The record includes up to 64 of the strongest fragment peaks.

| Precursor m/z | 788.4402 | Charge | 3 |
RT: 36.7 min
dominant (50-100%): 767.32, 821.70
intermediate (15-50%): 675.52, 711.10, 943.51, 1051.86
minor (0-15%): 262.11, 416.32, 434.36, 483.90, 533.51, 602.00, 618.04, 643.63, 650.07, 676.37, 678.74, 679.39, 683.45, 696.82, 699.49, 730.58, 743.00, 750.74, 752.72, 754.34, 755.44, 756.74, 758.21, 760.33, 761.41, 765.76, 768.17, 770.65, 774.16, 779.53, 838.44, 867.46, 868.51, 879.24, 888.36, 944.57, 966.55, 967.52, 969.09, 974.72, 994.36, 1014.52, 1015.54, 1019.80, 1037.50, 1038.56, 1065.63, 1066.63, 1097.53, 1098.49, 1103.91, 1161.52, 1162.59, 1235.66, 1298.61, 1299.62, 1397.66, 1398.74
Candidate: [+229.1629]-ADAPVALVVHM[+15.9949]APASVLVDSR
Match confidence: 99%
Modifications: a TMT 6/10/11-plex tag on the N-terminus and oxidation on M11
Monoisotopic mass: 2362.2882 Da
Error: +4.5 ppm
Intensity explained: 44%
Protein match: Zinc phosphodiesterase ELAC protein 2 (ELAC2, Q9BQ52)
Position in protein: 333-353
Residues the ladder does not order: A1-D2, A3-V5, P13-D19, S20-R21
Annotation: 262.11: y2, 416.32: b2, 602.00: b10++, 650.07: y12++ or y19+++, 675.52: b11++, 683.45: b5, 699.49: y13++, 711.10: b12++, 754.34: b6, 755.44: b6 isotope, 867.46: b7, 868.51: b7 isotope, 943.51: y9, 966.55: b8, 967.52: b8 isotope, 974.72: y19++, 1014.52: y10, 1015.54: y10 isotope, 1051.86: b19++, 1065.63: b9, 1066.63: b9 isotope, 1161.52: y11, 1162.59: y11 isotope, 1298.61: y12, 1299.62: y12 isotope, 1397.66: y13, 1398.74: y13 isotope

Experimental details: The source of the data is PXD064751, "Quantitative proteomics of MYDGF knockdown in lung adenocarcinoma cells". The sample material stems from Homo sapiens. Proteins were cut into peptides with trypsin. Recorded with CID fragmentation (instrument: Orbitrap Fusion Lumos). MS2 resolution: low (0.5 m/z tolerance).